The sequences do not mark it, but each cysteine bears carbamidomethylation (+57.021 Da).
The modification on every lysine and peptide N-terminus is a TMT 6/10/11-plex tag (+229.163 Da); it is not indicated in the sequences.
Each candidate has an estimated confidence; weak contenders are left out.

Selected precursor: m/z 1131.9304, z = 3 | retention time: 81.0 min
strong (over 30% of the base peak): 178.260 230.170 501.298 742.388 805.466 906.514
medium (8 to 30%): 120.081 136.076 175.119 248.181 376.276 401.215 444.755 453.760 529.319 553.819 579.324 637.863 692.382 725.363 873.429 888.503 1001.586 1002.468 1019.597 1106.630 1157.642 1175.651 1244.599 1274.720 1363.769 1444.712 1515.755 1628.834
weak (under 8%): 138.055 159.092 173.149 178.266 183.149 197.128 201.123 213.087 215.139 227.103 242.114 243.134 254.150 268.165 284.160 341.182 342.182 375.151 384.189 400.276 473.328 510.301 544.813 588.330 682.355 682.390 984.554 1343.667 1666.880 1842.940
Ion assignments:
y6	742.388
whole tag	230.170
b5	805.466
b6	906.514
b9-H2O	1175.651
b6-H2O	888.503
b4	692.382
F immonium	120.081
y7	873.429
y10	1244.599
y1	175.119
y3	401.215
b7	1019.597
y6-NH3	725.363
Y immonium	136.076
b8	1106.630
b3	529.319
b10-H2O	1274.720
y8	1002.468
b11	1363.769
b7-H2O	1001.586
y12	1444.712
y13	1515.755
y14	1628.834
b2	400.276
y11	1343.667
int LS	201.123
y3-NH3	384.189
int LT-H2O	197.128
int PPF	342.182
int LT	215.139
int LE	243.134
int PE	227.103
y16	1842.940
int ASTD	375.151
b14	1666.880
Peptide call: AVEYLTLSSVASTDVLATVLEEMPPFPER (very high)
Mods: only the fixed ones
Molecular formula: C150[13C]4H246N33[15N]O49S
Calculated monoisotopic mass: 3392.7628 Da
Mass error: +1.9 ppm
Bonds covered: 20 of 28

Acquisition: Material from Cricetulus griseus was analysed. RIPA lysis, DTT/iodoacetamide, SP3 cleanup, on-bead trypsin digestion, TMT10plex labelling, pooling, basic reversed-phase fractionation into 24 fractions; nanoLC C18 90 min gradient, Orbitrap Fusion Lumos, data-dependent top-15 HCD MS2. Sample details: tmt channels: CHO-K1-IgG cells, CHL-YN-IgG cells, lung tissue (triplicates); fraction: 12. The digesting enzyme was trypsin. Note that the data were acquired on Orbitrap Fusion Lumos with HCD fragmentation.